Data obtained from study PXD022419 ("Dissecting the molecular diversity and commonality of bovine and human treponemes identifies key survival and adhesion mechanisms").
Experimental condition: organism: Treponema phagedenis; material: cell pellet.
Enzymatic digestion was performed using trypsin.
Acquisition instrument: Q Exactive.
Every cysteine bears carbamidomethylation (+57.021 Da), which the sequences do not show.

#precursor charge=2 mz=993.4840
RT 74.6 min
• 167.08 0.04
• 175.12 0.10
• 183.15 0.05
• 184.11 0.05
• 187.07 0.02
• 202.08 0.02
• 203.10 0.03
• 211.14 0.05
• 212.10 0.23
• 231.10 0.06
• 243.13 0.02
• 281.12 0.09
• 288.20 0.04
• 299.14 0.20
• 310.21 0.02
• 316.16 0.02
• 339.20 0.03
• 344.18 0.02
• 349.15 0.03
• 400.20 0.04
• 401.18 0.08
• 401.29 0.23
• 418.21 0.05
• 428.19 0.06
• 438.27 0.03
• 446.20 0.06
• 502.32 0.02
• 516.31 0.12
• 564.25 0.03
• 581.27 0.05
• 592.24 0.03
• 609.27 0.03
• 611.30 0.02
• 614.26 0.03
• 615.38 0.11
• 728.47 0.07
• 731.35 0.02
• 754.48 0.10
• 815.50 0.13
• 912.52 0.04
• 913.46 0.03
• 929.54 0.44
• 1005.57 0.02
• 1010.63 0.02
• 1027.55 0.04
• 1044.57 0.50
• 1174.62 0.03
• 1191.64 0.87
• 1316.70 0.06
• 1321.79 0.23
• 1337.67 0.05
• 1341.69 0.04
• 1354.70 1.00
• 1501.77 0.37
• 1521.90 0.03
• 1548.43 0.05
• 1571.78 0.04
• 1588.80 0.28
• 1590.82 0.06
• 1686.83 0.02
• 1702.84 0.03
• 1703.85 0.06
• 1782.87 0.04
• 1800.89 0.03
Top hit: GEPNSFYFDNSIVDIIR (99%)
Modifications: none
Elemental formula: C90H132N22O29
Calculated monoisotopic mass: 1984.9531 Da
Precursor error: +0.2 ppm
Intensity explained: 79%
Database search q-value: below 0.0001
Measured neutral mass: 1984.953 Da
Stretches of unproven order: G1-E2
Labelled peaks: y1 = 175.12, int PN-CO = 184.11, b2 = 187.07, int NS = 202.08, int PN = 212.10, int PNS-H2O = 281.12, y2 = 288.20, int PNS = 299.14, int NSF = 349.15, y3 = 401.29, int PNSF = 446.20, y4 = 516.31, int PNSFY = 609.27, b6-H2O = 614.26, y5 = 615.38, y6 = 728.47, y7 = 815.50, y8-NH3 = 912.52, y8 = 929.54, y9-NH3 = 1027.55, y9 = 1044.57, y10-NH3 = 1174.62, y10 = 1191.64, y11-NH3 = 1337.67, y11 = 1354.70, y12 = 1501.77, y13-NH3 = 1571.78, y13 = 1588.80, y14 = 1702.84, y14 iso1 = 1703.85, y15-NH3 = 1782.87
Apparently also in the isolation window: TELEGVVPIVCNFSLPVDAGKPIQVLGK [z=3] - b2 = 231.10, b3 = 344.18, y7 = 754.48, y10 = 1010.63, y13 = 1321.79, y15 = 1521.90